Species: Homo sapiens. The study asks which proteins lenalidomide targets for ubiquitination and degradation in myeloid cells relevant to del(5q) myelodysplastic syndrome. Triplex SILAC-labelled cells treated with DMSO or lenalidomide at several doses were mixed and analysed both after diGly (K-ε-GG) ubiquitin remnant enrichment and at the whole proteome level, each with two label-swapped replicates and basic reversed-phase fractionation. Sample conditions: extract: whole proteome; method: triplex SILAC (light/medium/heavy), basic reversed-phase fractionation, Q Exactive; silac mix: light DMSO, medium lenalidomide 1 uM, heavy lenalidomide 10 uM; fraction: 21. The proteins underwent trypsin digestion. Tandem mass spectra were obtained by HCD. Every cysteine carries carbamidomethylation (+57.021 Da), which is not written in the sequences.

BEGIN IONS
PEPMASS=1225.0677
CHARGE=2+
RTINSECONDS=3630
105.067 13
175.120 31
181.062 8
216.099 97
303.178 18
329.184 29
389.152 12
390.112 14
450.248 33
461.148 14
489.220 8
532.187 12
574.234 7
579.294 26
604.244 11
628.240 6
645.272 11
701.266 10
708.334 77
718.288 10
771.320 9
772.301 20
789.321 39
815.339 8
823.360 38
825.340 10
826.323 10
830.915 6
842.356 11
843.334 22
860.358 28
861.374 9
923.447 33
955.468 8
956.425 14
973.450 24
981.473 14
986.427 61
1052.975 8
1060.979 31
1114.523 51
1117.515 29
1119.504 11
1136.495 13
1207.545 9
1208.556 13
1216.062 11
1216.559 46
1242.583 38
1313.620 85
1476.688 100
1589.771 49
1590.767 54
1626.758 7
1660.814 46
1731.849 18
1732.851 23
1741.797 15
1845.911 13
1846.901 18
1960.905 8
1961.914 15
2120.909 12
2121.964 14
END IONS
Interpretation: SQICDNAALYAQKYDEEFQR, 99%
Modifications: only the fixed ones
Formula: C105H157N29O37S
Calculated mass: 2448.1016 Da
Error: +7.9 ppm
Bond coverage: 18 of 19
Protein match: Exportin-2 (CSE1L, P55060)
Position in protein: 269-288
Taxon: Homo sapiens
Neutral mass: 2448.121 Da
Residues the ladder does not order: S1-Q2
Identified fragments: 175.120 y1, 216.099 b2, 303.178 y2, 329.184 b3, 389.152 internal ICD, 390.112 internal CDN, 450.248 y3, 461.148 internal CDNA, 489.220 b4, 579.294 y4, 604.244 b5, 701.266 b6-17, 708.334 y5, 718.288 b6, 771.320 b7-18, 772.301 b7-17, 789.321 b7, 823.360 y6, 830.915 y13^2+, 842.356 b8-18, 843.334 b8-17, 860.358 b8, 923.447 y15^2+, 956.425 b9-17, 973.450 b9, 986.427 y7, 1060.979 y17^2+, 1114.523 y8, 1117.515 y18^2+, 1119.504 b10-17, 1136.495 b10, 1207.545 b11, 1208.556 b11 isotope, 1216.062 precursor-18^2+, 1216.559 precursor-17^2+, 1242.583 y9, 1313.620 y10, 1476.688 y11, 1589.771 y12, 1590.767 y12 isotope, 1626.758 b14, 1660.814 y13, 1731.849 y14, 1732.851 y14 isotope, 1741.797 b15, 1845.911 y15, 1846.901 y15 isotope, 1960.905 y16, 1961.914 y16 isotope